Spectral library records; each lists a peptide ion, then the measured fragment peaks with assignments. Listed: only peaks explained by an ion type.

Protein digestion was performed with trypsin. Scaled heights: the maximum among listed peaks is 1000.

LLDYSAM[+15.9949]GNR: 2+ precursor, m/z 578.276
136.076: 758 = immonium Y
158.092: 85 = y1-17
159.077: 53 = internal-SA
175.119: 398 = y1
199.180: 1000 = a2
201.123: 60 = internal-LD-28
227.175: 260 = b2
229.119: 54 = internal-LD
251.102: 166 = internal-YS
279.098: 47 = internal-DY
342.202: 230 = b3
346.182: 107 = y3
429.222: 63 = y4-64
493.219: 69 = y4
500.256: 157 = y5-64
564.254: 112 = y5
587.289: 385 = y6-64
651.286: 295 = y6
750.350: 359 = y7-64
814.343: 179 = y7
865.378: 940 = y8-64
929.375: 316 = y8
978.462: 116 = y9-64
1042.464: 57 = y9
Conf.: very high, 99%

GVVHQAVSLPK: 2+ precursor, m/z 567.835
129.102: 668 = a2
130.086: 147 = y1-17
147.113: 303 = y1
157.097: 137 = b2
226.155: 332 = y2-18
244.165: 1000 = y2
393.224: 135 = b4
436.230: 102 = internal-VHQA
440.256: 211 = y8^2+
592.321: 160 = b6
691.388: 120 = b7
742.444: 135 = y7
760.416: 150 = b8-18
778.423: 111 = b8
Conf.: very high, 99%